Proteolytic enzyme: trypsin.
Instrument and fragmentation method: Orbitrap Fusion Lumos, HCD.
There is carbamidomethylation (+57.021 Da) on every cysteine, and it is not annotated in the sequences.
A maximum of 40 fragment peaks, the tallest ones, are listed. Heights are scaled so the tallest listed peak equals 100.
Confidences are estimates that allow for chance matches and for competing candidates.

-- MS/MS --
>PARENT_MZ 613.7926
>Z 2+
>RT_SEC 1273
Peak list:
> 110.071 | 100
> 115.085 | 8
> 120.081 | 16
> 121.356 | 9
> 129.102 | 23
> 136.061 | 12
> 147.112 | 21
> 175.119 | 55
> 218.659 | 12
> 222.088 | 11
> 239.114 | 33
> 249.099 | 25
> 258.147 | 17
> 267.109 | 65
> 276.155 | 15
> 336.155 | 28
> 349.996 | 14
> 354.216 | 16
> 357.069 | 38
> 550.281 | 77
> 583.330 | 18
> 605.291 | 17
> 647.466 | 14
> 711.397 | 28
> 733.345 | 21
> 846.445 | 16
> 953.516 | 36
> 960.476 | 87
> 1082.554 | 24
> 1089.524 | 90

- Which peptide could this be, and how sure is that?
  HENLSNEIDR
Match probability: 99%
Also possible: none

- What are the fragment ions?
  110.071 is Imm-H | 175.119 is y1 | 239.114 is a2 | 249.099 is b2-H2O | 267.109 is b2 | 733.345 is y6 | 846.445 is y7 | 960.476 is y8 | 1089.524 is y9

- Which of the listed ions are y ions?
  y1, y6, y7, y8 and y9.

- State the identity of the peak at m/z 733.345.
  The peak at m/z 733.345 is y6: the last 6 residues (SNEIDR), charge 1+.